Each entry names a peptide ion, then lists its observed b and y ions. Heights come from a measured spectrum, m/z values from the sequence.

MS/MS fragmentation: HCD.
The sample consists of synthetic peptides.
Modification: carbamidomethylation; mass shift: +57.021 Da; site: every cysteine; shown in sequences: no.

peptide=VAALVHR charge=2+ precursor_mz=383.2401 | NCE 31
171.113; 47 [b2]
175.119; 32 [y1]
242.150; 18 [b3]
262.669; 10 [y4^2]
298.187; 15 [y5^2]
312.178; 19 [y2]
333.706; 17 [y6^2]
355.234; 2 [b4]
411.246; 51 [y3]
524.330; 38 [y4]
595.367; 100 [y5]
666.405; 63 [y6]

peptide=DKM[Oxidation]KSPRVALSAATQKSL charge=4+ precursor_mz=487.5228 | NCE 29
132.102; 62 [y1]
219.134; 7 [y2]
244.129; 14 [b2]
288.671; 19 [y5^2]
324.190; 5 [y6^2]
347.229; 29 [y3]
410.561; 10 [b11^3]
434.240; 10 [b12^3]
457.919; 5 [b13^3]
475.287; 24 [y4]
491.601; 5 [b14^3]
515.279; 24 [b9^2]
519.260; 5 [b4]
571.821; 26 [b10^2]
576.335; 52 [y5]
605.996; 19 [b17^3]
611.352; 5 [y17^3]
615.337; 69 [b11^2]
647.372; 19 [y6]
650.856; 100 [b12^2]
686.374; 43 [b13^2]
718.409; 7 [y7]

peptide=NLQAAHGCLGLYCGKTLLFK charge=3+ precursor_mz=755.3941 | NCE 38
147.113; 90 [y1]
204.136; 4 [y3^2]
228.134; 55 [b2]
294.181; 100 [y2]
356.193; 52 [b3]
407.265; 42 [y3]
427.230; 23 [b4]
483.776; 15 [y8^2]
498.267; 7 [b5]
520.349; 23 [y4]
565.307; 6 [y9^2]
621.397; 37 [y5]
635.326; 38 [b6]
692.347; 22 [b7]
749.492; 7 [y6]
806.513; 48 [y7]
852.378; 46 [b8]
883.958; 7 [y15^2]
919.476; 6 [y16^2]
965.462; 15 [b9]
966.544; 51 [y8]
1022.484; 76 [b10]
1129.607; 33 [y9]
1135.568; 30 [b11]
1298.631; 5 [b12]
1299.713; 20 [y11]

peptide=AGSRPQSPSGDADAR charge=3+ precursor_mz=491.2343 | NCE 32
129.066; 11 [b2]
175.119; 8 [y1]
216.098; 2 [b3]
235.130; 2 [b5^2]
246.156; 100 [y2]
299.159; 9 [b6^2]
342.675; 15 [b7^2]
361.183; 9 [y3]
372.199; 14 [b4]
391.201; 5 [b8^2]
394.680; 34 [y8^2]
432.220; 30 [y4]
434.717; 2 [b9^2]
438.196; 2 [y9^2]
469.252; 5 [b5]
547.247; 13 [y5]
550.752; 1 [y11^2]
597.310; 30 [b6]
604.269; 51 [y6]
628.803; 2 [y12^2]
672.319; 19 [y13^2]
684.342; 61 [b7]
691.301; 70 [y7]
700.829; 28 [y14^2]
788.353; 44 [y8]
868.427; 2 [b9]
875.385; 7 [y9]
1040.476; 1 [b11]
1100.497; 2 [y11]

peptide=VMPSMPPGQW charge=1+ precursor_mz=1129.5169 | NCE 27
205.097; 1 [y1]
487.230; 3 [y4]
584.283; 100 [y5]
643.294; 2 [b6]
715.323; 5 [y6]
899.408; 16 [y8]
925.427; 5 [b9]

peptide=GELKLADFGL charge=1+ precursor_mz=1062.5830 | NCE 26
187.071; 3 [b2]
300.155; 14 [b3]
336.192; 1 [y3]
428.250; 26 [b4]
522.256; 1 [y5]
541.334; 74 [b5]
612.372; 74 [b6]
635.340; 12 [y6]
727.398; 89 [b7]
763.435; 23 [y7]
874.467; 100 [b8]
876.519; 34 [y8]
931.488; 37 [b9]